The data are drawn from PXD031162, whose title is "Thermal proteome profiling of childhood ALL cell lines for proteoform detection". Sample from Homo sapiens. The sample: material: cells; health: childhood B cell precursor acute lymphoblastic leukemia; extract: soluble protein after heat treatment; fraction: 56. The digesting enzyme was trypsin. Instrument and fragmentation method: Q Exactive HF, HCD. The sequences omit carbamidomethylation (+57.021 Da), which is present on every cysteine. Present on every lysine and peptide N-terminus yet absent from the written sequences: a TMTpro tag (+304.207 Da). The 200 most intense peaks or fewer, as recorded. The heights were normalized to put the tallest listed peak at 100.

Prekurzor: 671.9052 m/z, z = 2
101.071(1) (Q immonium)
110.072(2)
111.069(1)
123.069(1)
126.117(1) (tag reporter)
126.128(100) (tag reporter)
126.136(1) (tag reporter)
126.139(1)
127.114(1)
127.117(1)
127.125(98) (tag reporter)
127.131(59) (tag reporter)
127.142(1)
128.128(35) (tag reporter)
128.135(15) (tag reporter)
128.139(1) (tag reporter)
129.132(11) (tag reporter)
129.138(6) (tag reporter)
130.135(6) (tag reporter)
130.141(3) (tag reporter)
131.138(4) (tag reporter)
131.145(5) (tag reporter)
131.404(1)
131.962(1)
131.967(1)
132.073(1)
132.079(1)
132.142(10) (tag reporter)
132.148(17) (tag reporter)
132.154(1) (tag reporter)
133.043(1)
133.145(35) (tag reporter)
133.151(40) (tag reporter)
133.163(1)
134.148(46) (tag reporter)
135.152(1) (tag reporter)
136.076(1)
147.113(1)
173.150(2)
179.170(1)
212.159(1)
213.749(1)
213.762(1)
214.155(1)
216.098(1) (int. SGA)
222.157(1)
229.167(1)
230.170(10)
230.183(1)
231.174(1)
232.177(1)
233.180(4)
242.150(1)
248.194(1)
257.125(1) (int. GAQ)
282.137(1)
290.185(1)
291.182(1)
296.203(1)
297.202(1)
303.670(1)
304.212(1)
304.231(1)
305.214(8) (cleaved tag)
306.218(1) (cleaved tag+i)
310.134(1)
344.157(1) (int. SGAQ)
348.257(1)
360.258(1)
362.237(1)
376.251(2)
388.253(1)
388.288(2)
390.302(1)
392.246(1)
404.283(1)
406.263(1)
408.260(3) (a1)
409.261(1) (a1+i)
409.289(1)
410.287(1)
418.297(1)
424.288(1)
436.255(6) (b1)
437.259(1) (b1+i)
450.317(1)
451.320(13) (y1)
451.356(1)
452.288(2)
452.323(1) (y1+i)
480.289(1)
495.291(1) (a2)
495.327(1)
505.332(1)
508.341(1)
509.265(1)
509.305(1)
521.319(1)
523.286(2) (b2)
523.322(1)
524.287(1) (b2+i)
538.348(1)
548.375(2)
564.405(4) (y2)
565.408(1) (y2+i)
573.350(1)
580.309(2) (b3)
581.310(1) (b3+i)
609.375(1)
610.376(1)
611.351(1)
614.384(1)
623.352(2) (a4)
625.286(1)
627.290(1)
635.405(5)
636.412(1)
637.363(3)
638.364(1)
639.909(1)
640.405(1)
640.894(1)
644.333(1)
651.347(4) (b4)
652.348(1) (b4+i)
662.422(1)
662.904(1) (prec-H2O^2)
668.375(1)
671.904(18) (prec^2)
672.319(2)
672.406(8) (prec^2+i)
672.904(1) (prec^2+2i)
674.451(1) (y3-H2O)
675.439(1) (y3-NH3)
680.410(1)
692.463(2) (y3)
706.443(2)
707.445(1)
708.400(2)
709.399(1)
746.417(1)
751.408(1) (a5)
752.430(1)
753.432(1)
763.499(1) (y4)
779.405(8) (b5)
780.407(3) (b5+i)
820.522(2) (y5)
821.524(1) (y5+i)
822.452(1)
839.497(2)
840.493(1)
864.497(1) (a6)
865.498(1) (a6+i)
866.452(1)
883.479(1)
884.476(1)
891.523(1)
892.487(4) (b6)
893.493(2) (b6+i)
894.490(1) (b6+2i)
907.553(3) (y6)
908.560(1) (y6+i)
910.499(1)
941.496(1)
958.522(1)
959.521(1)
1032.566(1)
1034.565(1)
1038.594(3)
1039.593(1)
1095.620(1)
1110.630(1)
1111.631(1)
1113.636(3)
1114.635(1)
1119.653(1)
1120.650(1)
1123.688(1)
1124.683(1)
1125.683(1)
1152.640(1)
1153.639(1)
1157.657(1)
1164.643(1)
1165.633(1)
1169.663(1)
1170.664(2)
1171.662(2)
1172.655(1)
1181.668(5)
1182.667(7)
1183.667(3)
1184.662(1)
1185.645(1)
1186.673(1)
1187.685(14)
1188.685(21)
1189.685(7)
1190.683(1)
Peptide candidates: {"MSGAQIK": "99%"}
Modified residues: only the fixed ones; Monoisotopic mass: 1341.7936 Da; Precursor mass error: +1.7 ppm; Intensity explained: 78%; Residues whose order the peaks leave open: none